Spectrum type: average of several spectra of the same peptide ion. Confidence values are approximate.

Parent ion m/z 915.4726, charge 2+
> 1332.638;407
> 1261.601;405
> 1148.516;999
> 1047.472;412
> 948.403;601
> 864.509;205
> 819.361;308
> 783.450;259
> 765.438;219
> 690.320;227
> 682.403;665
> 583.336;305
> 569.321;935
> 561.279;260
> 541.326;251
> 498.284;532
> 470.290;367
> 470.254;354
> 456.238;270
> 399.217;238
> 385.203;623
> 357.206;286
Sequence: VGEVIAITVEEEGDIEK (0.99)
Calculated mass: 1828.9306 Da | Cleavages seen: 9 of 16 | Order not shown by the fragments: V1-V4, G13-K17
Fragment annotation: a4 357.206 | b4 385.203 | internal-GEVI 399.217 | a5 470.290 | b5 498.284 | a6 541.326 | y5 561.279 | b6 569.321 | b7 682.403 | y6 690.320 | b8-H2O 765.438 | b8 783.450 | y7 819.361 | b9-H2O 864.509 | y8 948.403 | y9 1047.472 | y10 1148.516 | y11 1261.601 | y12 1332.638

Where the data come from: Organism(s): Zea mays. MS/MS fragmentation: CID.